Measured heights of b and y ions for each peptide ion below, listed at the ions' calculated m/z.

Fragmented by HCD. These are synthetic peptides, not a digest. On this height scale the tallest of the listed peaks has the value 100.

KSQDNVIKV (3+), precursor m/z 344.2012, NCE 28
118.086 24 y1+
216.134 33 b2+
246.181 100 y2+
344.193 45 b3+
359.265 44 y3+
458.334 7 y4+
459.220 21 b4+
573.263 16 b5+

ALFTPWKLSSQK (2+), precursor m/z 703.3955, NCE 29
147.113 7 y1+
185.128 20 b2+
275.171 2 y2+
332.197 21 b3+
362.203 5 y3+
433.245 18 b4+
438.751 1 y7++
449.235 7 y4+
479.281 1 b8++
487.277 33 y8++
537.801 25 y9++
562.320 8 y5+
611.335 24 y10++
667.877 7 y11++
690.414 8 y6+
844.472 2 b7+
876.494 6 y7+
957.556 5 b8+
973.547 100 y8+
1044.588 3 b9+
1074.594 22 y9+
1131.620 2 b10+
1221.663 21 y10+
1259.678 3 b11+

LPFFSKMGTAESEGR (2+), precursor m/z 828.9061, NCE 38
175.119 23 y1+
211.144 41 b2+
232.140 31 y2+
358.213 21 b3+
361.183 7 y3+
448.215 30 y4+
505.281 4 b4+
533.253 4 y10++
577.258 11 y5+
648.295 15 y6+
650.304 2 y12++
723.838 4 y13++
749.342 14 y7+
772.364 8 y14++
806.364 80 y8+
937.404 100 y9+
1065.499 32 y10+
1152.531 65 y11+
1299.600 38 y12+
1446.668 17 y13+

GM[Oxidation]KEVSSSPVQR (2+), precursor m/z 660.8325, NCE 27
175.119 7 y1+
205.064 15 b2+
303.178 3 y2+
333.159 15 b3+
462.202 28 b4+
499.299 21 y4+
558.804 72 y10++
561.270 36 b5+
586.331 19 y5+
632.322 8 y11++
648.302 10 b6+
673.363 27 y6+
735.334 5 b7+
760.395 100 y7+
822.366 7 b8+
859.463 67 y8+
988.506 54 y9+
1116.601 22 y10+

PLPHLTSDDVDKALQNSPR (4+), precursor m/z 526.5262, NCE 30
175.119 16 y1+
211.144 57 b2+
223.132 13 b4++
272.172 7 y2+
279.674 19 b5++
301.156 6 y5++
330.197 22 b6++
359.204 12 y3+
440.226 7 b12+++
445.256 45 b4+
457.264 14 y8++
473.247 29 y4+
488.740 17 b9++
501.600 5 b14+++
514.778 18 y9++
564.312 15 y10++
595.788 6 b11++
599.303 50 y16+++
601.305 38 y5+
621.826 26 y11++
631.654 100 y17+++
669.348 9 y18+++
679.339 31 y12++
695.354 9 b13++
714.389 26 y6+
722.855 62 y13++
773.379 61 y14++
785.426 37 y7+
829.921 24 y15++
1028.548 7 y9+